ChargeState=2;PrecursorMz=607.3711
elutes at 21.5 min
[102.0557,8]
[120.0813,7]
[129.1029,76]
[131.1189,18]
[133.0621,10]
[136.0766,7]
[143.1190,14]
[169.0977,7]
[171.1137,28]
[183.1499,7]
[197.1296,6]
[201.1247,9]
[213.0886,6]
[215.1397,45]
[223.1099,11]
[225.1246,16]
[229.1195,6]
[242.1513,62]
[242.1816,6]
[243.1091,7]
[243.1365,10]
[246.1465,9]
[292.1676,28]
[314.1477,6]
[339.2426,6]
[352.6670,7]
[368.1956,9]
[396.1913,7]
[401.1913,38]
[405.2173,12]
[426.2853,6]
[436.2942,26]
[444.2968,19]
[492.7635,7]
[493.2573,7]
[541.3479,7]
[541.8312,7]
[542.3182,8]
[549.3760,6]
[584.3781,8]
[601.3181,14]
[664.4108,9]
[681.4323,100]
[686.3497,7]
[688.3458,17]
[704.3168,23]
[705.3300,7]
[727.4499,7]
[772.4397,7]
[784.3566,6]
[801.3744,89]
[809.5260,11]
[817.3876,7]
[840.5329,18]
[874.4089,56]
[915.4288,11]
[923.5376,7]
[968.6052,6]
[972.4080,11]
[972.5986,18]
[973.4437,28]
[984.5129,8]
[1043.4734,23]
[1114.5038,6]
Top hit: LQYKPPIKLN, probability 0.99
PTMs: none; Formula: C58H96N14O14; Theoretical neutral mass: 1212.7230 Da; Mass error: +3.8 ppm; Intensity explained: 30%; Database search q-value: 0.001
Ions assigned:
[102.0557,8] <unknown>
[120.0813,7] <unknown>
[129.1029,76] <unknown>
[131.1189,18] <unknown>
[133.0621,10] <y1>
[136.0766,7] <immonium Y>
[143.1190,14] <unknown>
[169.0977,7] <unknown>
[171.1137,28] <unknown>
[183.1499,7] <unknown>
[197.1296,6] <unknown>
[201.1247,9] <unknown>
[213.0886,6] <unknown>
[215.1397,45] <unknown>
[223.1099,11] <unknown>
[225.1246,16] <b2-NH3>
[229.1195,6] <y2-NH3>
[242.1513,62] <b2>
[242.1816,6] <unknown>
[243.1091,7] <unknown>
[243.1365,10] <unknown>
[246.1465,9] <y2>
[292.1676,28] <unknown>
[314.1477,6] <unknown>
[339.2426,6] <int PIK>
[352.6670,7] <unknown>
[368.1956,9] <unknown>
[396.1913,7] <unknown>
[401.1913,38] <unknown>
[405.2173,12] <b3>
[426.2853,6] <unknown>
[436.2942,26] <int KPPI>
[444.2968,19] <unknown>
[492.7635,7] <unknown>
[493.2573,7] <unknown>
[541.3479,7] <b9^2+>
[541.8312,7] <unknown>
[542.3182,8] <y9-NH3^2+>
[549.3760,6] <unknown>
[584.3781,8] <y5>
[601.3181,14] <unknown>
[664.4108,9] <y6-NH3>
[681.4323,100] <y6>
[686.3497,7] <unknown>
[688.3458,17] <unknown>
[704.3168,23] <unknown>
[705.3300,7] <unknown>
[727.4499,7] <unknown>
[772.4397,7] <unknown>
[784.3566,6] <unknown>
[801.3744,89] <unknown>
[809.5260,11] <y7>
[817.3876,7] <unknown>
[840.5329,18] <unknown>
[874.4089,56] <unknown>
[915.4288,11] <unknown>
[923.5376,7] <unknown>
[968.6052,6] <b8>
[972.4080,11] <unknown>
[972.5986,18] <y8>
[973.4437,28] <unknown>
[984.5129,8] <unknown>
[1043.4734,23] <unknown>
[1114.5038,6] <unknown>

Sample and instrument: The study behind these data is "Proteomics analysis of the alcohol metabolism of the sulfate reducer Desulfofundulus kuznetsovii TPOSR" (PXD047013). Taxon: Desulfofundulus sp. TPOSR. Recorded for this sample: strain: TPOSR (DSM 110707); genome: GCF_011393055.1; material: cells; time: mid-exponential phase. The digestion used trypsin. The instrument in this experiment was Orbitrap Exploris 480; ions were fragmented by HCD.